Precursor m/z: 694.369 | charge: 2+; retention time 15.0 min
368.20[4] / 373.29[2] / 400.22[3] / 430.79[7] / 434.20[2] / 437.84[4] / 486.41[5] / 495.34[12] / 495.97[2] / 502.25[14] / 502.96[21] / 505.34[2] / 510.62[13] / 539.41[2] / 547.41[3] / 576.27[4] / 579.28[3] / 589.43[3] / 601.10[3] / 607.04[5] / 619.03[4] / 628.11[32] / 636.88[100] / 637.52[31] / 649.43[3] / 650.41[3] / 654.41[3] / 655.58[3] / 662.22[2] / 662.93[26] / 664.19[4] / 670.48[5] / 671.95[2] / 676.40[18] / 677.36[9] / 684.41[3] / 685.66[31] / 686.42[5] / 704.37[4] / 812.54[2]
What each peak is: y4 (434.20); y9^2 (495.34); y5 (505.34); y6 (576.27); b12^2 (628.11); b6 (684.41); p-H2O^2 (685.66); y7 (704.37); b7 (812.54)
Sequence: VAVEERKAAGSRD (99%)
PTMs: none
Elemental formula: C56H98N20O21
Monoisotopic mass: 1386.7215 Da
Matched intensity: 23%
Source protein: Polymeric immunoglobulin receptor (PIGR, P01833)
Position in protein: 560-572
Protein's organism: Homo sapiens
Peptide ends: one end was not made by the enzyme
Order not shown by the fragments: V1-E4, E5-R6, G10-R12

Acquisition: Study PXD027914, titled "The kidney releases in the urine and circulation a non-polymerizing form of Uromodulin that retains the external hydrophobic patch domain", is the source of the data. Biological source: Homo sapiens. Conditions of this sample: method: Orbitrap Fusion Lumos, chymotrypsin digest, CID. The digestion used chymotrypsin. Fragmentation: CID. Fragment masses are of low resolution, good to about 0.5 m/z.